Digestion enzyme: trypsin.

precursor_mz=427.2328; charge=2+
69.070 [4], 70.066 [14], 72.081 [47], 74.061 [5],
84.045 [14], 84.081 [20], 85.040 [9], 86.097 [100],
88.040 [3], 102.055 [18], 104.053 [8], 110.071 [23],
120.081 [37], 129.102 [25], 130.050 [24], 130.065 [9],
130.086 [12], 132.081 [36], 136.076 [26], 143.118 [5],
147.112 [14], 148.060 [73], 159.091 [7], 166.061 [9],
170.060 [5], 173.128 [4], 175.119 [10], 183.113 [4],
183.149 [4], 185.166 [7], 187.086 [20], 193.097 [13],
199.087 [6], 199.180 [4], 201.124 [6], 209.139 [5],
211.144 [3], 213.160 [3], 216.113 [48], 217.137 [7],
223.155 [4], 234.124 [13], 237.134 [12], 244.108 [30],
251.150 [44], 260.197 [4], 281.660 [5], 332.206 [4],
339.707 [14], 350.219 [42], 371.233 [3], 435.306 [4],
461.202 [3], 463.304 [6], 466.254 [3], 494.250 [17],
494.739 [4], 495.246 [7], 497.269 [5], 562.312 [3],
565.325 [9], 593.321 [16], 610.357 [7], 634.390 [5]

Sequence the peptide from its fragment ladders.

The uncharged mass of the precursor at m/z 427.2328 (2+) is 852.451 Da.

y series read C-terminus first; origin at water plus a proton (19.018):
y1 148.060: +129.042 = E
y(n) 497.269: +349.209 = residues left unassigned
y(n) 610.357: +113.088 = L/I
Remainder from the last y ion to MH+: 243.10 = a gap that fits D + Q, or E + N, or G + W (order open)

b ladder, starting at 1.007 for a proton, read from the N-terminus:
b2 244.108: +243.101 = a gap that fits D + Q, or E + N, or G + W (order open)
b4 494.250: +250.142 = a gap that fits H + L/I (order open)
b5 593.321: +99.071 = V
What remains between the final b ion and the whole peptide (MH+, less water)? 242.13 = a gap that fits E + L/I, or K + N (order open)

b 494.250 plus y 497.269 differs from the neutral mass plus two protons by 137.05 = H
b 593.321 plus y 148.060 differs from the neutral mass plus two protons by 113.08 = L/I

Partial sequence: [243.101 Da]LHVLE. L stands for leucine or isoleucine, which have the same mass.

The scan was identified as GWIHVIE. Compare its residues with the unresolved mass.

243.101: GW, 243.101 by calculation
The peptide's calculated mass is 852.449 Da.

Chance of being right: 0.98
Fragment assignments: immonium L/I 86.097, y1 148.060, a2 216.113, immonium V 72.081, internal IH 251.150, internal IHV 350.219, b2 244.108, y1-H2O 130.050, immonium H 110.071, immonium E 102.055, b4 494.250, b5 593.321, immonium E-H2O 84.045, internal HV 237.134, a5 565.325, immonium W 159.091, y5 610.357, internal VI-CO 185.166, internal IHVI 463.304, y4 497.269, internal HV-CO 209.139, internal IH-CO 223.155, a4 466.254, internal VI 213.160